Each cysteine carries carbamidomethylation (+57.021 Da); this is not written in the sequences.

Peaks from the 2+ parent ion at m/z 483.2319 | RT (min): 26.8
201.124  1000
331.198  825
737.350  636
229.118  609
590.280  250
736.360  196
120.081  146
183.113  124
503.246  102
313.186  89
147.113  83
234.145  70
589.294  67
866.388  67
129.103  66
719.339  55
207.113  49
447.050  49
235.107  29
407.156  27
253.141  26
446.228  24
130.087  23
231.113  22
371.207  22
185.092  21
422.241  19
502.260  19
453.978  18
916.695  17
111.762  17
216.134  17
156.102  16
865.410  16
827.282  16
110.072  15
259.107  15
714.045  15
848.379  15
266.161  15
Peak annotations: 147.113 [y1+ +K], 234.145 [y2+ +S], 331.198 [y3+ +P], 446.228 [y4+ +N(+0.98)], 503.246 [y5+ +G], 590.280 [y6+ +S], 737.350 [y7+ +F], 866.388 [y8+ +E], 229.118 [b2+ +VE], 129.103 [y1-H2O+], 130.087 [y1-NH3+], 216.134 [y2-H2O+], 313.186 [y3-H2O+], 719.339 [y7-H2O+], 848.379 [y8-H2O+], 201.124 [a2+], 185.092 [internal-PS], 207.113 [internal-FS-CO], 235.107 [internal-FS], 407.156 [internal-FSGN(+0.98)], 120.081 [immonium F]
Call: VEFSGN(+0.98)PSK (firm, 99%)
PTMs: deamidation on N6
Error: -1.0 ppm
Share of listed intensity explained: 86%
Cleavages seen: 8 of 8
From protein: Sodium channel regulatory subunit beta-2 (SCN2B, O60939)
Protein positions: 99-107
Measured neutral mass: 964.449 Da
Residues whose order the peaks leave open: none

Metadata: The analysed material came from Homo sapiens. The protease here was trypsin. Fragmentation type: HCD.